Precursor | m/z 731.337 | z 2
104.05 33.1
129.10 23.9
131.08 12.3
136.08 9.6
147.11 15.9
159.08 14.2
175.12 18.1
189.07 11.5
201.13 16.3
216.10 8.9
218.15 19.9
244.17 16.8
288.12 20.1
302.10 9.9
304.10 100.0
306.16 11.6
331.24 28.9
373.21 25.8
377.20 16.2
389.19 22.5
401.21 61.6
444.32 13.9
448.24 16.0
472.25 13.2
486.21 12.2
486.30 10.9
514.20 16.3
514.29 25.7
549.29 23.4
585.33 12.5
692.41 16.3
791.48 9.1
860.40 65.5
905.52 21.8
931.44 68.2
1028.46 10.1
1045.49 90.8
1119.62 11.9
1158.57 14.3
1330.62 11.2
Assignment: MGDLNAN[-17.0265]DVTAAMR
Confidence: likely, 70%
Other contenders: other - unlikely, 30%
Annotation: 104.05 Imm-M, 175.12 y1, 189.07 b2, 201.13 VT internal, 304.10 b3, 306.16 y2, 377.20 y3, 448.24 y4, 514.20 b5-NH3, 549.29 y5, 860.40 y8, 931.44 y9, 1028.46 y10-NH3, 1045.49 y10, 1158.57 y11, 1330.62 y13

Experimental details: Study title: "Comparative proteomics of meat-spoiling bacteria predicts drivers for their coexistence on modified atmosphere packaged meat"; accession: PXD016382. Sample details: material: bacterial cells; medium: meat simulation medium; time: exponential growth phase. Proteins were digested with trypsin. Acquisition: HCD on Q Exactive HF-X.